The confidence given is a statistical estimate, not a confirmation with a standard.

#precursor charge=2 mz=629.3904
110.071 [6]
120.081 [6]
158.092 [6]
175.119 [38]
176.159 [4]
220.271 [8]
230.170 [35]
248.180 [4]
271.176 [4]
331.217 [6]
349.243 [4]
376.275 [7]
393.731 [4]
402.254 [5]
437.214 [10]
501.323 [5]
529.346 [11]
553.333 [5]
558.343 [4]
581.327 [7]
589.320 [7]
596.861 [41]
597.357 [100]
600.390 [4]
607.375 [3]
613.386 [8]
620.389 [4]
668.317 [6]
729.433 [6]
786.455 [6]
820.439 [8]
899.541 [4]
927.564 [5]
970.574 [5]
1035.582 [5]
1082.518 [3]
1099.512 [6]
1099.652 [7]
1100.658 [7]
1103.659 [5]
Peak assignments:
175.119: y1 +R
529.346: y5
927.564: y9
331.217: b1 +[+229.1629]-T
402.254: b2 +A
501.323: b3 +V
600.390: b4 +V
729.433: b5 +E
786.455: b6 +G
899.541: b7 +L
970.574: b8 +A
158.092: y1-NH3
271.176: y2-NH3
620.389: p-H2O++
230.170: cleaved tag
Assignment: [+229.1629]-TAVVEGLALR (0.99)
Formula: C53[13C]4H101N14[15N]O16
Precursor error: +0.6 ppm
Matched intensity: 34%
Cleavages seen: 9 of 9
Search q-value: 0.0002
Organism: Oceanidesulfovibrio marinus

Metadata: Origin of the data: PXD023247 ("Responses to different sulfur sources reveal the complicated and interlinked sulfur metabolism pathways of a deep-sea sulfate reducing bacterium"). The biological material was derived from Oceanidesulfovibrio marinus. The sample: run type: fraction series; strain: CS1; material: cells. The digest was prepared with trypsin. Mass spectrometer: Q Exactive Plus. Fragmentation method: HCD.